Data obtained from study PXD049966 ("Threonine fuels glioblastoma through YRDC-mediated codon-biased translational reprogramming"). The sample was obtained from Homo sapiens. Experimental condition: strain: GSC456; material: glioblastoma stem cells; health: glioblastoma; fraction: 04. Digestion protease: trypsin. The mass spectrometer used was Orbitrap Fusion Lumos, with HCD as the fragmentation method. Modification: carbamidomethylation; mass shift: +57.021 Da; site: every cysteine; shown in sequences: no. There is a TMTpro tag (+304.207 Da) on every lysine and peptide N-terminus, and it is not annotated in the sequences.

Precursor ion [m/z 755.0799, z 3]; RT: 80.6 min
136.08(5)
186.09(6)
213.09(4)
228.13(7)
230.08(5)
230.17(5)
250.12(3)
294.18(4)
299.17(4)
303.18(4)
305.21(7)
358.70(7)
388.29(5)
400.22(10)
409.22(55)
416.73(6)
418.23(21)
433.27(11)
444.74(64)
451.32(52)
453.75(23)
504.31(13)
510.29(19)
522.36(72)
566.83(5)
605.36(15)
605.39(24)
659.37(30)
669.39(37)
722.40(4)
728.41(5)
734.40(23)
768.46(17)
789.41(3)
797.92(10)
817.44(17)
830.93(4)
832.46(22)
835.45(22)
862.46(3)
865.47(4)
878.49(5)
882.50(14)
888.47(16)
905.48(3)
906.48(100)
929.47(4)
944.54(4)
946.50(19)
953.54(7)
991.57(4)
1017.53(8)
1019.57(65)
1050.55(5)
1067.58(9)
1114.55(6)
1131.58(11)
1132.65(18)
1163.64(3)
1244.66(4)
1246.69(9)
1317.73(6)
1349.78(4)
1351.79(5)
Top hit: QATETAILNANYM[Oxidation]AK (99%)
Modified residues: oxidation on M13
Molecular formula: C86[13C]14H165N21[15N]4O31S
Calculated mass: 2262.2175 Da
Explained intensity: 67%
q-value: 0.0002
Protein match: Glycine dehydrogenase (decarboxylating), mitochondrial (GLDC, P23378)
Taxon: Homo sapiens
Annotation: {"imm. Y": 136.08, "NA internal": 186.09, "LN internal": 228.13, "LNA internal": 299.17, "whole tag": 305.21, "y4^2": 416.73, "b1": 433.27, "y1": 451.32, "b2": 504.31, "y2": 522.36, "b3": 605.36, "y3-CH4SO": 605.39, "y3": 669.39, "b4": 734.40, "y4-CH4SO": 768.46, "b5-H2O": 817.44, "y4": 832.46, "b5": 835.45, "a6": 878.49, "y5-CH4SO": 882.50, "b6-H2O": 888.47, "b6": 906.48, "y5-NH3": 929.47, "y5": 946.50, "y6-CH4SO": 953.54, "a7": 991.57, "y6": 1017.53, "b7": 1019.57, "y7-CH4SO": 1067.58, "y7-NH3": 1114.55, "y7": 1131.58, "b8": 1132.65, "y8": 1244.66, "b9": 1246.69, "b10": 1317.73}